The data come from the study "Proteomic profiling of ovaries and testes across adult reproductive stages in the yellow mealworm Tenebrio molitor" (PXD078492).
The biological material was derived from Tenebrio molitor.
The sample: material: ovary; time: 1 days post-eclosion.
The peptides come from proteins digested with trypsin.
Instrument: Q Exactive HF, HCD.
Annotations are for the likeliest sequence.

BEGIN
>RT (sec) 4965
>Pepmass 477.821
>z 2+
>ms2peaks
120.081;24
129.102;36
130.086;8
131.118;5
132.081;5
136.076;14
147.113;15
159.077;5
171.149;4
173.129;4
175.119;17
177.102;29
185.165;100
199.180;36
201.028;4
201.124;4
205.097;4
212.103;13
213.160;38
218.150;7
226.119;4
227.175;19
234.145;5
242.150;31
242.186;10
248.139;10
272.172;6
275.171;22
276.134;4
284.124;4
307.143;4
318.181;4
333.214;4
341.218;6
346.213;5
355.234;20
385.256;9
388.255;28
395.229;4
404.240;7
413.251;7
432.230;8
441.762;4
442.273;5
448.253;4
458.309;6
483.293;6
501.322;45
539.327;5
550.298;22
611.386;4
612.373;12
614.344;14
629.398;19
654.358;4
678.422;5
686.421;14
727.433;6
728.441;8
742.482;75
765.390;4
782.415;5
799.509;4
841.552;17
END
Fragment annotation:
147.113,y1
218.150,y2
275.171,y3
388.255,y4
629.398,y6
742.482,y7
841.552,y8
213.160,b2
129.102,y1-H2O
130.086,y1-NH3
201.124,y2-NH3
612.373,y6-NH3
185.165,a2
242.150,internal-LGA
341.218,internal-VLQ
355.234,internal-LQI
Candidates, best first:
1. IVLQILGAK [0.99]
Mods: none
Theoretical neutral mass: 953.6274 Da
Backbone bonds with an ion: 7 of 8
Precursor neutral mass: 953.627 Da
Residues whose order the peaks leave open: Q4-I5